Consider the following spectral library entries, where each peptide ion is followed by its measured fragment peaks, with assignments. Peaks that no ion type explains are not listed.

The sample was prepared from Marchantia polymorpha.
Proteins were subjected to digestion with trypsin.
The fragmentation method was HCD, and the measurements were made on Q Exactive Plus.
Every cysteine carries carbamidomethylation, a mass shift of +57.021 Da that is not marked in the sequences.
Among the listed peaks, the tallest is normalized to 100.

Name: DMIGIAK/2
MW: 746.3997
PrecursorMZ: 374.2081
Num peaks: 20
101.108 2 immonium K
104.053 14 immonium M
129.102 36 y1-H2O+
130.086 20 y1-NH3+
143.118 8 int. IG-CO
147.113 43 y1+
171.113 14 int. IG
200.139 10 y2-H2O+
201.123 7 y2-NH3+
218.149 47 y2+
219.079 100 a2+
229.064 9 b2-H2O+
242.150 8 int. GIA
247.075 28 b2+
284.197 14 int. IGI
331.236 6 y3+
355.232 4 int. IGIA
388.254 61 y4+
501.339 65 y5+
632.382 3 y6+
ID confidence: 99%

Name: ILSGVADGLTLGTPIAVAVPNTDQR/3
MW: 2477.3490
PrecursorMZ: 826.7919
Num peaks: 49
101.071 2 immonium Q
143.118 5 int. VA-CO
171.112 8 int. VA
175.118 4 y1+
181.096 2 int. TP-H2O
183.149 17 int. PI-CO
197.128 2 int. VP
199.107 2 int. TP
199.180 10 a2+
211.143 11 int. PI
227.174 11 b2+
242.149 3 int. AVA
244.092 2 int. DQ
244.129 2 int. SGV
282.180 24 int. PIA
294.178 2 int. TPI-H2O
303.176 24 y2+
312.191 2 int. TPI
314.205 2 b3+
341.218 2 int. AVAV
353.216 2 b4-H2O+
357.213 4 int. LSGV
365.676 16 y6++
381.248 6 int. PIAV
383.228 2 int. TPIA
415.210 3 y7++
452.287 6 b5-H2O+
470.297 6 b5+
519.253 2 y4+
541.329 3 b6+
633.291 3 y5+
640.849 4 y12++
656.360 3 b7+
711.363 2 y14-NH3++
713.378 3 b8+
730.345 100 y6+
808.445 2 b9-H2O+
829.413 26 y7+
900.450 34 y8+
909.499 5 b10-H2O+
927.505 4 b10+
999.516 16 y9+
1022.588 4 b11-H2O+
1040.604 3 b11+
1070.553 13 y10+
1180.652 12 b13-H2O+
1183.634 2 y11+
1198.669 19 b13+
1280.688 11 y12+
ID confidence: 99%

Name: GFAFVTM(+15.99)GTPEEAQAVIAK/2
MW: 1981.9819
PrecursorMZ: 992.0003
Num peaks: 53
120.080 16 immonium F
129.102 9 y1-H2O+
130.086 3 y1-NH3+
147.112 11 y1+
177.101 6 a2+
191.117 4 int. FA-CO
201.122 4 y2-NH3+
205.063 3 int. M(+15.99)G
205.096 19 b2+
218.149 24 y2+
219.112 8 int. FA
219.148 5 int. FV-CO
247.144 4 int. FV
249.090 7 int. TM(+15.99)
276.133 66 b3+
306.109 4 int. TM(+15.99)G
318.180 3 int. AFV
331.233 26 y3+
356.144 3 int. PEE
395.206 20 a4+
407.158 6 int. TM(+15.99)GT
423.201 31 b4+
427.181 4 int. PEEA
430.300 10 y4+
494.274 19 a5+
501.339 11 y5+
522.269 14 b5+
555.240 5 int. PEEAQ
595.318 3 a6+
623.318 7 b6+
626.275 8 int. PEEAQA
629.397 7 y6+
700.433 9 y7+
722.355 6 y14-H2O++
731.366 7 y14++
752.338 6 b7-H2O+
770.353 5 b7+
771.885 5 y15-H2O++
827.371 3 b8+
845.424 4 y16-H2O++
864.420 6 b9-CH4SO+
910.409 9 b9-H2O+
928.421 7 b9+
1055.570 100 y10+
1156.617 13 y11+
1195.629 5 y12-H2O+
1196.607 3 y12-NH3+
1213.639 44 y12+
1296.674 5 y13-CH4SO+
1360.673 17 y13+
1397.729 16 y14-CH4SO+
1461.722 39 y14+
1560.791 10 y15+
ID confidence: 99%

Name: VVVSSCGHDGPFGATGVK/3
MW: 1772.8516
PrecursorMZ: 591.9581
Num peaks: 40
101.071 2 int. GA-CO
110.071 5 immonium H
120.081 7 immonium F
129.066 2 int. GA
129.102 12 y1-H2O+
130.086 7 y1-NH3+
133.043 3 immonium C(cam)
147.112 16 y1+
159.076 1 int. TG
159.113 3 int. VS-CO
169.097 1 int. VS-H2O
171.149 100 a2+
173.092 1 int. AT
187.107 4 int. VS
195.087 2 int. GH
199.144 55 b2+
246.180 4 y2+
253.092 2 int. HD
298.211 2 b3+
303.202 8 y3+
404.248 7 y4+
470.142 1 int. CGHD
475.283 2 y5+
532.310 5 y6+
543.272 10 y11++
571.784 5 y12++
643.286 2 y13-NH3++
651.792 7 y13++
686.302 2 y14-H2O++
695.313 18 y14++
729.818 5 y15-H2O++
738.828 39 y15++
776.425 5 y8+
779.353 6 y16-H2O++
788.363 61 y16++
833.451 17 y9+
837.897 8 y17++
948.477 13 y10+
1085.533 5 y11+
1142.553 5 y12+
ID confidence: 99%

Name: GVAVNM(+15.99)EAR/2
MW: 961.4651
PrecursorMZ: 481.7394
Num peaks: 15
102.055 6 immonium E
129.102 100 a2+
157.097 27 b2+
175.119 22 y1+
228.134 21 b3+
246.155 6 y2+
318.642 5 y5++
449.740 7 precursor-CH4SO++
522.233 4 y4+
572.279 17 y5-CH4SO+
636.276 28 y5+
671.342 9 y6-CH4SO+
735.341 11 y6+
742.383 14 y7-CH4SO+
806.381 19 y7+
ID confidence: 99%

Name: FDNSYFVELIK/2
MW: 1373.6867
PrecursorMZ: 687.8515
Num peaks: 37
120.081 100 immonium F
129.102 5 y1-H2O+
130.086 8 y1-NH3+
136.076 7 immonium Y
147.113 16 y1+
174.088 3 int. NS-CO
201.123 4 int. VE-CO
202.082 7 int. NS
229.118 3 int. VE
230.077 4 int. DN
235.107 25 a2+
260.196 8 y2+
263.102 25 b2+
342.201 5 int. VEL
347.133 3 int. NSY-H2O
365.147 3 int. NSY
373.281 9 y3+
376.186 6 int. FVE
377.146 6 b3+
380.159 2 int. SYF-H2O
398.169 2 int. SYF
436.182 2 a4+
446.164 4 b4-H2O+
464.177 4 b4+
484.313 2 y4-H2O+
489.271 8 int. FVEL
502.323 11 y4+
539.249 2 int. YFVE
601.390 13 y5+
610.216 3 b5-NH3+
748.459 29 y6+
911.523 20 y7+
998.556 17 y8+
1095.563 5 y9-NH3+
1112.599 18 y9+
1210.586 5 b10-H2O+
1227.624 10 y10+
ID confidence: 99%